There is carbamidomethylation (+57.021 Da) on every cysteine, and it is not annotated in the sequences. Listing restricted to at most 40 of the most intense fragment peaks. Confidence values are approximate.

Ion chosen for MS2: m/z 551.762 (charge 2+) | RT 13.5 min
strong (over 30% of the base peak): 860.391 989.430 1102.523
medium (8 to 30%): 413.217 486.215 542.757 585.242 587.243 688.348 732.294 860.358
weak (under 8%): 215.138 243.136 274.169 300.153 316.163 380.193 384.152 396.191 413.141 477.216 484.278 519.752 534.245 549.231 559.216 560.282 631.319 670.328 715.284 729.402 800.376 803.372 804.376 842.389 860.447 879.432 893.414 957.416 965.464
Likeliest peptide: LEGDGAFHEK (prob. 99%)
Monoisotopic mass: 1101.5091 Da
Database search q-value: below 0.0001
Precursor neutral mass: 1101.509 Da
Peak annotations: 413.217 y3 | 560.282 y4 | 631.319 y5 | 316.163 y5++ | 688.348 y6 | 803.372 y7 | 860.391 y8 | 989.430 y9 | 243.136 b2 | 300.153 b3 | 396.191 y3-NH3 | 670.328 y6-H2O | 842.389 y8-H2O | 486.215 y9-H2O++ | 215.138 a2 | 542.757 precursor-H2O++ | 1102.523 precursor

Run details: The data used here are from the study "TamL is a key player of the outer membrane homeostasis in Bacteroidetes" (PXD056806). Sample origin: Flavobacterium johnsoniae. Proteins were proteolysed with trypsin. Source instrument: timsTOF Pro.